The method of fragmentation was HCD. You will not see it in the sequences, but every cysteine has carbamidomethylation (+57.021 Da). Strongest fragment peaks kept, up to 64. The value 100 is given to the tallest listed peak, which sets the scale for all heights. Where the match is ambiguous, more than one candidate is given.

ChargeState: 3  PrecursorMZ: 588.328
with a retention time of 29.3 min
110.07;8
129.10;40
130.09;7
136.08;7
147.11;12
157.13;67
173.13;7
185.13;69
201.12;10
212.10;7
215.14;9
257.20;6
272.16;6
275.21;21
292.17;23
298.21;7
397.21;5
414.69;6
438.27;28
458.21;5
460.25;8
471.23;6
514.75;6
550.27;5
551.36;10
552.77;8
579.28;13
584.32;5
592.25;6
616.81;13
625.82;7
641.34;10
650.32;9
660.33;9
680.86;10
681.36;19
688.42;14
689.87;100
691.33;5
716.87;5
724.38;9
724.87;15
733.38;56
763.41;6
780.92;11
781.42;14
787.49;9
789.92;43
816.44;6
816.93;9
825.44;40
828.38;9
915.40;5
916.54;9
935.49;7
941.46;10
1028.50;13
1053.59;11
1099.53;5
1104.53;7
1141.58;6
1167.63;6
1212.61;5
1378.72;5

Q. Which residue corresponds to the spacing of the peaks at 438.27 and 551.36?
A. The interval measures 113.09 and matches leucine or isoleucine (L/I), residue mass 113.08.

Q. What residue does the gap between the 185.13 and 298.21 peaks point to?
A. The difference is 113.08, which corresponds to leucine or isoleucine (L/I), residue mass 113.08.

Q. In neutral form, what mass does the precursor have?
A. 1761.962 Da, where the mass equals 3 times (m/z − 1.00728).

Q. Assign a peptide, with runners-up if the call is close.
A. IALSPNNHEVHIYKK - secure, 99%

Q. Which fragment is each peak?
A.
- 110.07: imm(H)
- 129.10: y1-H2O
- 130.09: y1-NH3
- 136.08: imm(Y)
- 147.11: y1
- 157.13: a2
- 173.13: int. LS-CO
- 185.13: b2
- 201.12: int. LS
- 212.10: int. PN
- 257.20: y2-H2O
- 272.16: int. ALS
- 275.21: y2
- 292.17: int. YK
- 298.21: b3
- 438.27: y3
- 551.36: y4
- 584.32: y9(2+)
- 592.25: int. PNNHE
- 641.34: y10(2+)
- 680.86: y11-H2O(2+)
- 681.36: y11-NH3(2+)
- 689.87: y11(2+)
- 724.38: y12-H2O(2+)
- 724.87: y12-NH3(2+)
- 733.38: y12(2+)
- 780.92: y13-H2O(2+)
- 781.42: y13-NH3(2+)
- 787.49: y6
- 789.92: y13(2+)
- 816.44: y14-H2O(2+)
- 816.93: y14-NH3(2+)
- 825.44: y14(2+)
- 1053.59: y8
- 1167.63: y9
- 1212.61: b11
- 1378.72: y11